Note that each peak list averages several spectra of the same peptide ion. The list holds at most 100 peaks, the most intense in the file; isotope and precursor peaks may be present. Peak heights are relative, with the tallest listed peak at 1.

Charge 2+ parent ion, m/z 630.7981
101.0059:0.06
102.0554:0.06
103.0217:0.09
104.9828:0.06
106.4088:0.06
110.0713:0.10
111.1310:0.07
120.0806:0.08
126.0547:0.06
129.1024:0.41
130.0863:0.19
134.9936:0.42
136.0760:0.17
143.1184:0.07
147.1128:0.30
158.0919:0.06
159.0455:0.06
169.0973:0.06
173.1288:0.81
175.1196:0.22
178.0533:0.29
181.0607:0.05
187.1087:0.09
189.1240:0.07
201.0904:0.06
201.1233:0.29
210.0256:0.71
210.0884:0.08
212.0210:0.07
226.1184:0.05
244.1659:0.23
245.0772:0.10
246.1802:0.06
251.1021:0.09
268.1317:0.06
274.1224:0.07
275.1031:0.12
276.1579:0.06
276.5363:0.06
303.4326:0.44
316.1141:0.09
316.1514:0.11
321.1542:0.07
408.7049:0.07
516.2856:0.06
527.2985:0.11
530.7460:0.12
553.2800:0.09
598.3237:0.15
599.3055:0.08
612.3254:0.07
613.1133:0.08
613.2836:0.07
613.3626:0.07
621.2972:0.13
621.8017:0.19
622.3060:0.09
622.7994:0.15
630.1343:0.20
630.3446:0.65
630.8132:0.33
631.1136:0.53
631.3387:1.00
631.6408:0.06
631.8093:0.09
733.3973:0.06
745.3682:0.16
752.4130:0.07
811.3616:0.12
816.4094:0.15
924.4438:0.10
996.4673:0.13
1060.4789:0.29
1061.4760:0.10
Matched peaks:
147.1128 y1 +K
246.1802 y2 +V
527.2985 y5 +SGH
598.3237 y6 +A
745.3682 y7 +M[+15.9949]
816.4094 y8 +A
408.7049 y8^2
1060.4789 y10 +DE
530.7460 y10^2
201.1233 b2 +SL
316.1514 b3 +D
129.1024 y1-H2O
130.0863 y1-NH3
752.4130 y8-CH4SO
996.4673 y10-CH4SO
173.1288 a2
621.8017 precursor-H2O^2
316.1141 int(DEA)
102.0554 imm. E
110.0713 imm. H
622.3060 precursor-H2O^2 isotope
1061.4760 y10 isotope
Peptide candidates:
1) SLDEAM[+15.9949]ASGHVK	0.99
Modified residues: oxidation on M6 | Calculated monoisotopic mass: 1259.5816 Da | Share of listed intensity explained: 33% | Order taken from the database: S1-L2, S8-H10

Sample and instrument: In terms of species, the sample is from Escherichia coli. MS2 fragmentation method: HCD.